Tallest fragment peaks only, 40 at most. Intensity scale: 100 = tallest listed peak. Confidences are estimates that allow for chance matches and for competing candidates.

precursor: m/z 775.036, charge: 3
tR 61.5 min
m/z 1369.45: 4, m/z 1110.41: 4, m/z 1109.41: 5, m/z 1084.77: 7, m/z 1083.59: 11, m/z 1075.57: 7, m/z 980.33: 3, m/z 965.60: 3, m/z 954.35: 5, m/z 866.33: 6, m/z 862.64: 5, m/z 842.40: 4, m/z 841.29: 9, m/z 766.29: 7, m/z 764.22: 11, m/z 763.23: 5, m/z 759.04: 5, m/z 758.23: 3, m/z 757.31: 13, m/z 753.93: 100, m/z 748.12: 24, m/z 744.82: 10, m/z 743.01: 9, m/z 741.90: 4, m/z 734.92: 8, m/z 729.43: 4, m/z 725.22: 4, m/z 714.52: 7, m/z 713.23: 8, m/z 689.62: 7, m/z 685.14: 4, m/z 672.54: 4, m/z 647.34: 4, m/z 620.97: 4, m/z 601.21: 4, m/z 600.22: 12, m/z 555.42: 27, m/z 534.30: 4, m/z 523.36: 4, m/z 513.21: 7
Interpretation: (tmtpro)-M(ox)EGDLNEMEIQLSH(ox)ANR
Confidence: 0.70
Observed mass: 2322.086 Da
Fragment annotation: 513.21 -> y4 | 555.42 -> b7++ | 600.22 -> y5 | 601.21 -> y5 isotope | 685.14 -> b9++ | 713.23 -> y6 | 725.22 -> a4 | 729.43 -> y12++ | 741.90 -> b10++ | 841.29 -> y7 | 842.40 -> y7 isotope | 866.33 -> b5 | 954.35 -> y8 | 980.33 -> b6 | 1083.59 -> y9 | 1084.77 -> y9 isotope | 1109.41 -> b7 | 1110.41 -> b7 isotope | 1369.45 -> b9

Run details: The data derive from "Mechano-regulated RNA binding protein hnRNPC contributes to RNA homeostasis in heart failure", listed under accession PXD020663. Species of origin: Homo sapiens. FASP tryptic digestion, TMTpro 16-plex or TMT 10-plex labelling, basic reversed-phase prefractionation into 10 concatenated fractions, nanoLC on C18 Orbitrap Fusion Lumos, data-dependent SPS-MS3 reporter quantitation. The protease used was trypsin. MS2 spectra: CID, acquired on Orbitrap Fusion Lumos. Expect fragment mass errors of up to 0.5 m/z.